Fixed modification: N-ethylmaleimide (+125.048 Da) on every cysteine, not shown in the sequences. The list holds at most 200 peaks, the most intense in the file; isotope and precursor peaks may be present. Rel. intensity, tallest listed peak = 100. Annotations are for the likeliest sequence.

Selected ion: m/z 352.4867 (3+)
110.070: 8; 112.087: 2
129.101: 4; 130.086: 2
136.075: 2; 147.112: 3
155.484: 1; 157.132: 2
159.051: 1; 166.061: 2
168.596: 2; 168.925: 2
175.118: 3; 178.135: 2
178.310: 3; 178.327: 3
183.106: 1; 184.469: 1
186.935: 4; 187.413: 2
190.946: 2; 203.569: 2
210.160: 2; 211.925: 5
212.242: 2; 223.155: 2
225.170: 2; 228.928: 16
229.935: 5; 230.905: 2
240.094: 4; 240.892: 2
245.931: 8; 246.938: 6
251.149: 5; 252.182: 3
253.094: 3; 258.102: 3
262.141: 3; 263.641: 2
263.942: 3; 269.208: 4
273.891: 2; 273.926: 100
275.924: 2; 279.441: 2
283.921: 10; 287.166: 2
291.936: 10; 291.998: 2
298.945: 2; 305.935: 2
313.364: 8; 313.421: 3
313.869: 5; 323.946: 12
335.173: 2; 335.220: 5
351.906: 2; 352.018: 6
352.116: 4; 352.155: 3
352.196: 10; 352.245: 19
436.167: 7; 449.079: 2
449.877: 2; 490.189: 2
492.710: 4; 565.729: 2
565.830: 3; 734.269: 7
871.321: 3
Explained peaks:
147.112  y1
262.141  y2
734.269  y5
871.321  y6
436.167  y6^2+
492.710  y7^2+
129.101  y1-H2O
130.086  y1-NH3
157.132  a2
110.070  Imm-H
Top candidate: ALHDECDK
Reliability: strong
PTMs: only the fixed ones | Elemental formula: C43H66N12O17S | Theoretical neutral mass: 1054.4390 Da | Error: -0.7 ppm | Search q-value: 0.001 | Observed mass: 1054.438 Da

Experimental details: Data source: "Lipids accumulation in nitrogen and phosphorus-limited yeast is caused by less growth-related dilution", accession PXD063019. Organisms in this study: Yarrowia lipolytica and Rhodotorula toruloides. Sample conditions: strain: IFO0880; material: cells; method: label-free data-dependent acquisition, Orbitrap Fusion Lumos. Enzymatic digestion was performed using trypsin. Which fragmentation method? HCD.